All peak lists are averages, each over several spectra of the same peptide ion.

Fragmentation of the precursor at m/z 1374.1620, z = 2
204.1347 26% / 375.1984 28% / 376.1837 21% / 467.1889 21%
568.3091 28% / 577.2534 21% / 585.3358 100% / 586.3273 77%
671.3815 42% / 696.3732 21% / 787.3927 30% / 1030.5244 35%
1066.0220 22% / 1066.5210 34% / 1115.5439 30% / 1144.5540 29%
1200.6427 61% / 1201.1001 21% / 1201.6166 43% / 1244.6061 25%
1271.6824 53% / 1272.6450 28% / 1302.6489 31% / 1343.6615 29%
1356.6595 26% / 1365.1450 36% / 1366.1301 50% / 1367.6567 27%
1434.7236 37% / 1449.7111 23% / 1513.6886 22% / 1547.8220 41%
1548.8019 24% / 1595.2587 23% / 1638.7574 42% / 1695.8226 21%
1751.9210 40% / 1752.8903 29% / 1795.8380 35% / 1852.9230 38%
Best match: GMAAEGNTYTGFLYAGLMIDKQGNPK
Match confidence: 0.90
Mods: none | Formula: C121H187N31O38S2 | Calculated mass: 2746.3095 Da | Intensity explained: 34% | Bond coverage: 10 of 25 | Protein: Phosphoribosylamine--glycine ligase (purD, P15640) | Residues: 258-283 | Species: Escherichia coli | Stretches of unproven order: G1-A3, A4-E5, G6-Y9, G11-F12, G16-L17, M18-D20, K21-K26
Marked peaks: {"y11": 1200.64, "y12": 1271.68, "y6": 671.38, "y14": 1547.82, "y16": 1751.92, "y17": 1852.92, "y13": 1434.72, "prec-18^2+": 1365.15, "y9": 1030.52, "y21^2+": 1144.55, "y23^2+": 1244.61, "y14 13C": 1548.80}

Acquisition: Taxon: Escherichia coli. The data were collected using HCD fragmentation.